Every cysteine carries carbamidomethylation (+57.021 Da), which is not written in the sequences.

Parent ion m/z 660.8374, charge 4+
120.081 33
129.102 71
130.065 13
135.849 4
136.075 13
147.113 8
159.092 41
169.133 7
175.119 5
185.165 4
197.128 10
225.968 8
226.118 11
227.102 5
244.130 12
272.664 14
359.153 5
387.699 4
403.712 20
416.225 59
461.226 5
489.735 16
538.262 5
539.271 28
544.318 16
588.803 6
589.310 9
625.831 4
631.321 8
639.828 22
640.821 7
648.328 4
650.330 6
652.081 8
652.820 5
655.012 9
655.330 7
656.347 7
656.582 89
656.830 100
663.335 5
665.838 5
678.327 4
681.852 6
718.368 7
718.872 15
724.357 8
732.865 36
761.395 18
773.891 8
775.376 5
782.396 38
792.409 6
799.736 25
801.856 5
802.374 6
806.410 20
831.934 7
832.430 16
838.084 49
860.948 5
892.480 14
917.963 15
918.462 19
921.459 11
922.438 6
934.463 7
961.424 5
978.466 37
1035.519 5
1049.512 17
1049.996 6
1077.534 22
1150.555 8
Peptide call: KDDGYVRPVTFWVVGDFDKPSGR (almost certain, 99%)
Modified residues: none
Monoisotopic mass: 2639.3132 Da
Intensity explained: 73%
Backbone bonds with an ion: 13 of 22
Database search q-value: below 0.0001
Observed mass: 2639.320 Da
What each peak is: 175.12 = y1 +R | 416.23 = y4 +PSG | 544.32 = y5 +K | 272.66 = y5++ | 806.41 = y7 +FD | 403.71 = y7++ | 461.23 = y8++ +D | 978.47 = y9 +G | 489.74 = y9++ | 1077.53 = y10 +V | 539.27 = y10++ | 588.80 = y11++ +V | 681.85 = y12++ +W | 655.01 = y17+++ | 761.40 = y20+++ +GYV | 799.74 = y21+++ +D | 838.08 = y22+++ +D | 244.13 = b2 +KD | 359.15 = b3 +D | 639.83 = b11++ | 732.87 = b12++ +W | 782.40 = b13++ +V | 831.93 = b14++ +V | 917.96 = b16++ +GD | 226.12 = b2-H2O | 227.10 = b2-NH3 | 631.32 = b11-NH3++ | 724.36 = b12-NH3++ | 773.89 = b13-NH3++ | 656.58 = precursor-NH3++++ | 169.13 = int PV-CO | 197.13 = int PV | 120.08 = imm(F) | 136.08 = imm(Y) | 159.09 = imm(W) | 589.31 = y11++ iso1 | 656.83 = precursor-NH3++++ iso1 | 918.46 = b16++ iso1

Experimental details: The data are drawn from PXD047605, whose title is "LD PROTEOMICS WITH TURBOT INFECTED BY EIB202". The sample originates from Scophthalmus maximus. Sample details: material: liver lipid droplets; time: 48 hours post-injection; treatment: PBS injection (control). Digest: trypsin. Note that the data were acquired on Q Exactive HF with HCD fragmentation.